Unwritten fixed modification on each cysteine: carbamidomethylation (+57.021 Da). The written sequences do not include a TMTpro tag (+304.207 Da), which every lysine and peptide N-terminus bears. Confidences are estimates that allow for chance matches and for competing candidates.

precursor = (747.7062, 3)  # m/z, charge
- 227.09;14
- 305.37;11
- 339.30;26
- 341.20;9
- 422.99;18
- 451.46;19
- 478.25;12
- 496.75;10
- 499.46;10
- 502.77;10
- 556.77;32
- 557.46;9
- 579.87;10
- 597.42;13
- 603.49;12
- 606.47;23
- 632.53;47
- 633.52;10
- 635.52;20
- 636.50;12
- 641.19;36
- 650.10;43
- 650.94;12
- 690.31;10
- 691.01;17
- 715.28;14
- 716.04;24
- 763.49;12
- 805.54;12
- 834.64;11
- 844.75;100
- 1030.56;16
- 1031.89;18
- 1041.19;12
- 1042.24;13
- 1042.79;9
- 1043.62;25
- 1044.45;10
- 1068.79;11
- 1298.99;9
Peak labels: 339.30 -> b3^2+, 422.99 -> y8^2+, 606.47 -> b8^2+, 632.53 -> y6, 633.52 -> y6 isotope, 635.52 -> y13-H2O^2+, 641.19 -> b9-H2O^2+, 650.10 -> b9^2+, 805.54 -> b12^2+, 844.75 -> y8, 1030.56 -> y10, 1298.99 -> b9
Assignment: RTDYNASVSVPDSSGPER, moderate
Observed mass: 2240.097 Da

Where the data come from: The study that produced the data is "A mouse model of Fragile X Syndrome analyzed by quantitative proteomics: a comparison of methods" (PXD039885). Sample from Mus musculus. Experimental condition: material: cerebellum; tmt mix: wild type and Fmr1 knockout. Protein digestion was performed with trypsin. These are HCD spectra acquired on Orbitrap Eclipse. Low-resolution MS/MS; allow 0.5 m/z on fragment masses.